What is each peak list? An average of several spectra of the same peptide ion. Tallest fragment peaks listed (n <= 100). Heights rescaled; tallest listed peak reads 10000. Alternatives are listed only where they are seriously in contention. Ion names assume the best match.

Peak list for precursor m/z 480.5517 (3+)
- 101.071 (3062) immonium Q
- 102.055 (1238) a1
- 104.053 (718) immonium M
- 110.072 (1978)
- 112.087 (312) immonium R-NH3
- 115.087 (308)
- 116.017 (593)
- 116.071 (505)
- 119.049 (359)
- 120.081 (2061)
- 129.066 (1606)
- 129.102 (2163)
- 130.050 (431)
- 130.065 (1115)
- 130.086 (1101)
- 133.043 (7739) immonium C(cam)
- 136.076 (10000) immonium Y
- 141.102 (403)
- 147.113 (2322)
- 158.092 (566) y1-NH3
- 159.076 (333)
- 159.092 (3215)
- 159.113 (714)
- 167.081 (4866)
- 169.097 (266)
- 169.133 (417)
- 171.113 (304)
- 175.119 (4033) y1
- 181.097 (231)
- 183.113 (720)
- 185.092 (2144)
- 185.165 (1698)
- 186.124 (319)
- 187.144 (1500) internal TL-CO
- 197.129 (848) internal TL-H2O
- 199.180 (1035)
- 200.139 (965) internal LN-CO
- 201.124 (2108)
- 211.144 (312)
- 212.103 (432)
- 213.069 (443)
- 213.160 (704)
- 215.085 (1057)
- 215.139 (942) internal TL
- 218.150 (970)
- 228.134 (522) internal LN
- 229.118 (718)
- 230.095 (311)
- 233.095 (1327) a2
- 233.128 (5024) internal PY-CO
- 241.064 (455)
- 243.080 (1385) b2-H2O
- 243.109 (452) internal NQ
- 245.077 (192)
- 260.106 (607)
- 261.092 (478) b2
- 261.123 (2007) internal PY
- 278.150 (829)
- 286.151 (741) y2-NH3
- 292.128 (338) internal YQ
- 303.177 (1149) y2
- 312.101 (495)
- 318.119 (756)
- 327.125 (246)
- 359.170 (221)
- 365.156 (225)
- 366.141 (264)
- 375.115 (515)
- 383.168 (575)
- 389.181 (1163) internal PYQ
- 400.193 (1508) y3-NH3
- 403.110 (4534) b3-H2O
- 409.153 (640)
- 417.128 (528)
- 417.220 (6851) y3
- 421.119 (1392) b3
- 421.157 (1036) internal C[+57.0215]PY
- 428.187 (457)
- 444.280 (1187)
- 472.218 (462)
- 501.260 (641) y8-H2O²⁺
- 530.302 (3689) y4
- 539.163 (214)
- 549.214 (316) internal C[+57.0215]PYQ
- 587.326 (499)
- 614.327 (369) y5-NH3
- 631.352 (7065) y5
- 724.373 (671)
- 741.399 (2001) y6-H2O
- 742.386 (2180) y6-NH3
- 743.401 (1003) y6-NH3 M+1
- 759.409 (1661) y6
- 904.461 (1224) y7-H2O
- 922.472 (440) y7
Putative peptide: EMC[+57.0215]PYQTLNQR (confidence 99%)
Modified residues: carbamidomethylation on C3 | Elemental formula: C59H94N18O20S2 | Calculated monoisotopic mass: 1438.6333 Da | Matched intensity: 63% | Organism: Escherichia coli | Order not fixed by the main ion series: E1-M2

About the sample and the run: The sample is from Escherichia coli. Fragmentation mode: HCD.